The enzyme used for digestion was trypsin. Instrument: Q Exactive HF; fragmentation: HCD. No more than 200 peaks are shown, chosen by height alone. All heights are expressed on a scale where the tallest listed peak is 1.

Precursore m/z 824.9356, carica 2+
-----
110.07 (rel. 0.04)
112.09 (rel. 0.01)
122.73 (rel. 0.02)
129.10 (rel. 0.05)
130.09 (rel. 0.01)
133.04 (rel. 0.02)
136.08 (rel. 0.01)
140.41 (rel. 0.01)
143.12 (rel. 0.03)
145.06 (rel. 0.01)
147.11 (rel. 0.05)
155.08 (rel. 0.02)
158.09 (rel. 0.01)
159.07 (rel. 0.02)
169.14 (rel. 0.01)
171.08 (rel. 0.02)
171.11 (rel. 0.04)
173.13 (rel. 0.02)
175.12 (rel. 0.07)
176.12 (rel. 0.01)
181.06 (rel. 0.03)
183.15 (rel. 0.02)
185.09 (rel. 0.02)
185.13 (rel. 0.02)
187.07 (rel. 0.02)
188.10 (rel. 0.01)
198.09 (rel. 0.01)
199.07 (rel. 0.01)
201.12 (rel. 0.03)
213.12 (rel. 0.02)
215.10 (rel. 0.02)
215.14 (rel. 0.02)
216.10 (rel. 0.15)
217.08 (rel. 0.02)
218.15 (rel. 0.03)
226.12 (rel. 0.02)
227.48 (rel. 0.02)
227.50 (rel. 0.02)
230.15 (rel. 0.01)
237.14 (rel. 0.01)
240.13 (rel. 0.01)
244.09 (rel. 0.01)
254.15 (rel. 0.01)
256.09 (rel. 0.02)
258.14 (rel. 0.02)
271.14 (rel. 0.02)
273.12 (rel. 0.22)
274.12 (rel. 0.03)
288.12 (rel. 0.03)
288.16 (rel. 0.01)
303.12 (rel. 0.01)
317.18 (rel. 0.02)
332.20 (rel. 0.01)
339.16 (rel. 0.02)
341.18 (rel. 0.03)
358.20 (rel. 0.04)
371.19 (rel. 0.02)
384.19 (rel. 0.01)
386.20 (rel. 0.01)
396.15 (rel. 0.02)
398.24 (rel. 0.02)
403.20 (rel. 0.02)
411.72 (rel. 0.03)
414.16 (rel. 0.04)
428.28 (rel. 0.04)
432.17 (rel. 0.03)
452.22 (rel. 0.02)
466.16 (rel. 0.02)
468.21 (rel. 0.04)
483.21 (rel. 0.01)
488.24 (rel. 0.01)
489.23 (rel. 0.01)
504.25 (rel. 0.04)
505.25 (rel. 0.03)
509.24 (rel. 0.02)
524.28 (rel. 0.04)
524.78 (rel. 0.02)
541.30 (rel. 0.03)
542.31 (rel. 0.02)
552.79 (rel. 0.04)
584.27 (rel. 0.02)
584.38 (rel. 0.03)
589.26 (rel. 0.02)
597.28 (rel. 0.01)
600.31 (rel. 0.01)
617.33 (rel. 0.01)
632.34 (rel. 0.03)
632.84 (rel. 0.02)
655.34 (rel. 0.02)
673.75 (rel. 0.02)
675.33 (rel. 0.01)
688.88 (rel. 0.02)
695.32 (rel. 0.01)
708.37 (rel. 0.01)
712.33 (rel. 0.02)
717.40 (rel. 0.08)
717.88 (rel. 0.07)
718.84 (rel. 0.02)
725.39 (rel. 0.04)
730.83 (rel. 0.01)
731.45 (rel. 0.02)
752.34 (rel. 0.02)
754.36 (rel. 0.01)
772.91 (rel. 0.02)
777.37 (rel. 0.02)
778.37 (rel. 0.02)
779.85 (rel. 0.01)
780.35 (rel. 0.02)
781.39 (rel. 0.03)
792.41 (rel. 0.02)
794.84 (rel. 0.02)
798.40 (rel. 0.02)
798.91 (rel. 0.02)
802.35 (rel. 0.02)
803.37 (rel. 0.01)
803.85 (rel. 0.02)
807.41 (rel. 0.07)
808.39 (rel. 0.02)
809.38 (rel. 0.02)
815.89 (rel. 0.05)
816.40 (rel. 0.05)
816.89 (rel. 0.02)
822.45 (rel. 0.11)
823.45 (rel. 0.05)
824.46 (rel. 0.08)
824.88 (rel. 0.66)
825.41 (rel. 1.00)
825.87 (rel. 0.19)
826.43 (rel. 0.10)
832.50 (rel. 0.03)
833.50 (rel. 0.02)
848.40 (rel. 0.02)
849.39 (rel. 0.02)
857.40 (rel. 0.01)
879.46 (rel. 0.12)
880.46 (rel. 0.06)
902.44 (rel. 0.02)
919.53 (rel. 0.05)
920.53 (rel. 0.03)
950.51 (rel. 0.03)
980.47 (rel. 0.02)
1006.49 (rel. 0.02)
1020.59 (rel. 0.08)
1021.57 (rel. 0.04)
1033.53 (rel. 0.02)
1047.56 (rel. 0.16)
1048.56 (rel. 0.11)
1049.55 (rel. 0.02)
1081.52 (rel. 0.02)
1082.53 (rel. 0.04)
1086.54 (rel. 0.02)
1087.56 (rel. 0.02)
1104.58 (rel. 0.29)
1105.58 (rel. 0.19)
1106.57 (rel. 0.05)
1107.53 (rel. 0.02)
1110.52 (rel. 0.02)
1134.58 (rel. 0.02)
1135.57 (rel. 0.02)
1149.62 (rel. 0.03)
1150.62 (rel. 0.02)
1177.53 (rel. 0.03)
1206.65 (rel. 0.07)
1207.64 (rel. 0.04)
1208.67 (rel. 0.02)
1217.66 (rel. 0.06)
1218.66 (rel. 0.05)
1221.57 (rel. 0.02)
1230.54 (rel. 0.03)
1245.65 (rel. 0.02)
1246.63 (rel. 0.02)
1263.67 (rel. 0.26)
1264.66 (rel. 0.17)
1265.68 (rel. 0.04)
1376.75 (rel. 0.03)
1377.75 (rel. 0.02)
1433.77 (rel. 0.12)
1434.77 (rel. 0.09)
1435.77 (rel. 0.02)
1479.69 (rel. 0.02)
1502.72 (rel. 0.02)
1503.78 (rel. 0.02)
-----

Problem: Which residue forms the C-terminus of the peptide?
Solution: That is lysine (K).

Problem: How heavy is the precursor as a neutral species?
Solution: By the relation M = (m/z − 1.00728) × 2, M is 1647.857 Da.

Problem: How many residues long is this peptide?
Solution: Length: 16 residues.

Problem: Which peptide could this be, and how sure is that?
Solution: SQGLGGETSTFRPIAK
How sure: secure, 99%

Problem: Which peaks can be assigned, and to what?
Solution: 1263.67 = y12, 273.12 = b3, 1264.66 = y12 iso1, 216.10 = b2, 1433.77 = y14, 1434.77 = y14 iso1, 717.40 = y14++, 1020.59 = y9, 1206.65 = y11, 919.53 = y8, 129.10 = y1-H2O, 147.11 = y1, 428.28 = y4, 274.12 = b3 iso1, 288.12 = internal GET, 218.15 = y2, 584.38 = y5, 201.12 = y2-NH3, 632.34 = y12++, 920.53 = y8 iso1, 1149.62 = y10, 832.50 = y7, 1376.75 = y13, 772.91 = y15-NH3++, 1221.57 = b12, 1245.65 = y12-H2O, 1435.77 = y14 iso2, 688.88 = y13++, 1150.62 = y10 iso1, 1246.63 = y12-NH3, 712.33 = b8-H2O, 1377.75 = y13 iso1, 731.45 = y6, 833.50 = y7 iso1, 632.84 = y12++ iso1, 256.09 = b3-NH3, 198.09 = b2-H2O, 188.10 = a2, 199.07 = b2-NH3, 244.09 = internal GGE, 386.20 = b4, 483.21 = b6-NH3, 130.09 = y1-NH3, 112.09 = immonium R-NH3